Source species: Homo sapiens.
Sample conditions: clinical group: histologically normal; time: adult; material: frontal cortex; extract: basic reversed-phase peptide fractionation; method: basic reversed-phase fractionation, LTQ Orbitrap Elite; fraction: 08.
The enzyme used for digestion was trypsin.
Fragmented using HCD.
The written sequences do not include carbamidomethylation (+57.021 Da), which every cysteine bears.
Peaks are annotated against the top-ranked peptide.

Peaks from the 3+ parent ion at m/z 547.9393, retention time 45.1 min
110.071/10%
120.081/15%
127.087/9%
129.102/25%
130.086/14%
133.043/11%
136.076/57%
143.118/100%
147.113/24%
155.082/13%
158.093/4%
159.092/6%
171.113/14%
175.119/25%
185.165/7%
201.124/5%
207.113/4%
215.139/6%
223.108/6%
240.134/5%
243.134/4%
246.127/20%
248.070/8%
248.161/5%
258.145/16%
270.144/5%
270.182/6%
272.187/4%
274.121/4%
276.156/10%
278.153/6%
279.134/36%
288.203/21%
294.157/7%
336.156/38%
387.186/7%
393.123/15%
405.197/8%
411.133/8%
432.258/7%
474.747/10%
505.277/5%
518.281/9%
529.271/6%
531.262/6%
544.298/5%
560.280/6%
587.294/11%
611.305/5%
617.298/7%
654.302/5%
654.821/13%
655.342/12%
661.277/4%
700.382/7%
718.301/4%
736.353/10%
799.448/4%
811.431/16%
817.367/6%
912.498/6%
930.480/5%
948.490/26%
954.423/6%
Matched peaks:
147.113 → y1 +K
276.156 → y2 +E
405.197 → y3 +E
518.281 → y4 +I
655.342 → y5 +H
811.431 → y7 +GV
948.490 → y8 +H
474.747 → y8++
611.305 → y10++ +CI
654.821 → y11++ +S
736.353 → y12++ +Y
171.113 → b2 +GI
129.102 → y1-H2O
130.086 → y1-NH3
258.145 → y2-H2O
387.186 → y3-H2O
930.480 → y8-H2O
143.118 → a2
215.139 → int(IE-CO)
243.134 → int(IE)
246.127 → int(CI-CO)
248.070 → int(SC)
274.121 → int(CI)
294.157 → int(HGV)
393.123 → int(YSC-H2O)
411.133 → int(YSC)
110.071 → imm(H)
133.043 → imm(C(cam))
136.076 → imm(Y)
Proposed peptides:
1. GIYSCIHGVHIEEK: 99%
Mods: only the fixed ones
Formula: C72H112N20O22S
Monoisotopic mass: 1640.7981 Da
Intensity explained: 60%
Source protein: Glutamate receptor ionotropic, NMDA 2A (GRIN2A, Q12879)
Protein positions: 866-879
Species: Homo sapiens